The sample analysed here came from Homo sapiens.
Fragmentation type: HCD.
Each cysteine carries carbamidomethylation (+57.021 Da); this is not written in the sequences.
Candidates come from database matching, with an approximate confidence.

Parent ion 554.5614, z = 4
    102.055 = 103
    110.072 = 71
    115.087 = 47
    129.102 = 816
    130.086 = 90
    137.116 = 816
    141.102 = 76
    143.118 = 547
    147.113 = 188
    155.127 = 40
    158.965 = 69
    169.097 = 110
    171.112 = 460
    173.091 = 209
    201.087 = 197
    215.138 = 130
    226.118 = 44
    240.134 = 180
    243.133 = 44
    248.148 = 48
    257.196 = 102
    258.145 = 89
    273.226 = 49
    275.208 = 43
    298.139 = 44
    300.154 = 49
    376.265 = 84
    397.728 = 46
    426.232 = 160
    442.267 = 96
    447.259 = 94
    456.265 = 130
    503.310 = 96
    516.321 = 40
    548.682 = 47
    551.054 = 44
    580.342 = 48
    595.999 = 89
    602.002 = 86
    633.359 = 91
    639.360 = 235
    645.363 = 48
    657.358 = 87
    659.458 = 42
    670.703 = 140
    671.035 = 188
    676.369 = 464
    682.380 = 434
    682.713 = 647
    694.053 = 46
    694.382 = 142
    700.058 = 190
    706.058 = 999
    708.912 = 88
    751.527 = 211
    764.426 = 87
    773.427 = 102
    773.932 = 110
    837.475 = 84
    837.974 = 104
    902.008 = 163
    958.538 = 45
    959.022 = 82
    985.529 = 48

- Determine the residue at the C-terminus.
  Residue: lysine (K).

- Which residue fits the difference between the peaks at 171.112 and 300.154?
  Taking the difference yields 129.042, in agreement with glutamate (E), residue mass 129.043.

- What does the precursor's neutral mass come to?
  Using (m/z − 1.00728) × 4, the mass is 2214.216 Da.

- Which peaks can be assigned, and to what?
  * 147.113 = y1 +K
* 275.208 = y2 +K
* 659.458 = y5 +KKQ
* 580.342 = y9++
* 708.912 = y11++ +KE
* 773.427 = y12++ +E
* 837.475 = y13++ +K
* 902.008 = y14++ +E
* 958.538 = y15++ +I
* 639.360 = y15+++
* 682.380 = y16+++ +E
* 706.058 = y17+++ +A
* 171.112 = b2 +VA
* 300.154 = b3 +E
* 129.102 = y1-H2O
* 130.086 = y1-NH3
* 257.196 = y2-H2O
* 764.426 = y12-H2O++
* 143.118 = a2
* 102.055 = E immonium
* 682.713 = y16+++ 13C
* 773.932 = y12++ 13C
* 837.974 = y13++ 13C

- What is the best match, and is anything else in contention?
    VAEIEKEKEENEKKKQKK (confidence 0.99)

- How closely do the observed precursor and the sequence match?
  Calculation gives m/z 554.5628, hence an error of -2.5 ppm.

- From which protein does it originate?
  Proteasome subunit alpha type-7 (PSMA7, O14818), residues 229 to 246.